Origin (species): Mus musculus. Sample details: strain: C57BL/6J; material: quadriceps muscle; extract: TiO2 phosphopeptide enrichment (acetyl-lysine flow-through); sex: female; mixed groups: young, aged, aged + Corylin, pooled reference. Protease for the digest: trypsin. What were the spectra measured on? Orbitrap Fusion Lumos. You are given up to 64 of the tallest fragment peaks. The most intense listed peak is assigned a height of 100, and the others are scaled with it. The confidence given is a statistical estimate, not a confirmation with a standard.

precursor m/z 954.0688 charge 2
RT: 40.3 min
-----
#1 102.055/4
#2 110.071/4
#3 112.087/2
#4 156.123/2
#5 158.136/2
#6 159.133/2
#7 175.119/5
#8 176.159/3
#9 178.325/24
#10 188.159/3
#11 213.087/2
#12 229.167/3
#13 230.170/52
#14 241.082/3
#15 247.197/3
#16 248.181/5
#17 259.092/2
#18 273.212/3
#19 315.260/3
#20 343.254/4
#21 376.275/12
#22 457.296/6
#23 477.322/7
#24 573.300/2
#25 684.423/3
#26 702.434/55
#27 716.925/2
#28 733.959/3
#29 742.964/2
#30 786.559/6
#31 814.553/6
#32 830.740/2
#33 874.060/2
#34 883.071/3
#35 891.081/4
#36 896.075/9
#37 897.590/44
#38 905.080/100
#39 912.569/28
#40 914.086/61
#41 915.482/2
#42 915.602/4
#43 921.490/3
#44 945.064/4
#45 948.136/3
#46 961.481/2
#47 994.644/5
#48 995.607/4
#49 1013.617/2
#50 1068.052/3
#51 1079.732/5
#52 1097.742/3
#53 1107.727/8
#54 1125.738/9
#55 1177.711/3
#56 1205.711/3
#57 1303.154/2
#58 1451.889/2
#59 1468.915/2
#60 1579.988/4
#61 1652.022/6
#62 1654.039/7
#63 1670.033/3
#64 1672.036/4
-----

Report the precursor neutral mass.
A neutral mass of 1906.123 Da follows from (m/z − 1.00728) × 2.

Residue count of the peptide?
10 residues long.

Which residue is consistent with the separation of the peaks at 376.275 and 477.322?
A difference of 101.047 is observed; it matches threonine (T), residue mass 101.048.

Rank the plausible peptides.
(+229.16)-LNK(+229.16)T(+79.97)PIPQTK(+229.16) - 0.99

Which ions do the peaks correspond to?
905.08  p-H3PO4²⁺
702.43  y(4)
230.17  intact tag
897.59  b(4)-H3PO4
912.57  y(6)
376.28  y(1)
1107.73  b(6)-H3PO4
477.32  y(2)
786.56  a(3)
457.30  b(2)
814.55  b(3)
994.64  b(5)-H3PO4
995.61  y(7)-H3PO4
945.06  p-H2O²⁺
343.25  b(1)
1205.71  b(6)
315.26  a(1)
733.96  y(9)-H3PO4²⁺
1177.71  a(6)
684.42  y(4)-H2O
716.93  y(8)-H2O²⁺

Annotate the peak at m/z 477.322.
m/z 477.322 is due to y(2), that is, the last 2 residues (TK), charge 1+.